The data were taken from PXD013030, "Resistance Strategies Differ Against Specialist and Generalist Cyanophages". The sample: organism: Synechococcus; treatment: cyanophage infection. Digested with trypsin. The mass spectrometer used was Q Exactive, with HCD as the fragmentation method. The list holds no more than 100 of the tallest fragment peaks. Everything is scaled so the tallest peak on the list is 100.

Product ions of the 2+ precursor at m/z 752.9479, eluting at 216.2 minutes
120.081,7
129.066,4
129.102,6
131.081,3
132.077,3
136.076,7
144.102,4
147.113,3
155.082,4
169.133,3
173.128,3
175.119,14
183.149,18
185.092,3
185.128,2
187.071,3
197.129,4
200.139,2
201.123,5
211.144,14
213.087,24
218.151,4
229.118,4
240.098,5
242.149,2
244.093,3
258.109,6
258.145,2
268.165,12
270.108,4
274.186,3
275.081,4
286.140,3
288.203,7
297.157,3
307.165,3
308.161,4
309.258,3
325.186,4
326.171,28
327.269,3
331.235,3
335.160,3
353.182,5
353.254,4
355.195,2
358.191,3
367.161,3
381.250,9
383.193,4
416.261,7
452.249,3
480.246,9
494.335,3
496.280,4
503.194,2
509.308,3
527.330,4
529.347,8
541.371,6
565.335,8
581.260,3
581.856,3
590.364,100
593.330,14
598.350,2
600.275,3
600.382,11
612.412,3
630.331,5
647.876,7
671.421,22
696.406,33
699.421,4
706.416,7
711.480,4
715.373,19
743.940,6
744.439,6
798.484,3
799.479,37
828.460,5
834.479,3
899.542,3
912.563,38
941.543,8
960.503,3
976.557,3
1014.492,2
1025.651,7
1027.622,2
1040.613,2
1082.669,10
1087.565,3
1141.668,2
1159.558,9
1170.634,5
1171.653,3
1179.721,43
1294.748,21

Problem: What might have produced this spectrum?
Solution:
1. LPDPGLLQAALQLR | 99%

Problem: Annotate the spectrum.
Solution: 155.082 is internal PG, 175.119 is y1+, 183.149 is a2+, 185.092 is internal PD-CO, 185.128 is internal AL, 211.144 is b2+, 213.087 is internal PD, 242.149 is internal LQ, 268.165 is internal PGL, 270.108 is internal DPG, 288.203 is y2+, 308.161 is b3-H2O+, 326.171 is b3+, 367.161 is internal PDPG, 381.250 is internal PGLL, 383.193 is internal DPGL, 416.261 is y3+, 452.249 is a5+, 480.246 is b5+, 509.308 is internal PGLLQ, 529.347 is y4+, 565.335 is a6+, 581.856 is y11-NH3++, 590.364 is y11++, 593.330 is b6+, 600.382 is y5+, 647.876 is y12++, 671.421 is y6+, 696.406 is y13++, 706.416 is b7+, 743.940 is prec-H2O++, 744.439 is prec-NH3++, 799.479 is y7+, 834.479 is b8+, 912.563 is y8+, 1025.651 is y9+, 1082.669 is y10+, 1179.721 is y11+, 1294.748 is y12+

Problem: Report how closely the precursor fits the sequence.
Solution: By calculation the m/z is 752.9459, which means an error of +2.6 ppm.

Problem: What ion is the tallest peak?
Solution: You are looking at y11++ at m/z 590.364, which corresponds to the last 11 residues (PGLLQAALQLR), charge 2+.

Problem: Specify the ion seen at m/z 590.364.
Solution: m/z 590.364 corresponds to y11++, i.e. the last 11 residues (PGLLQAALQLR), charge 2+.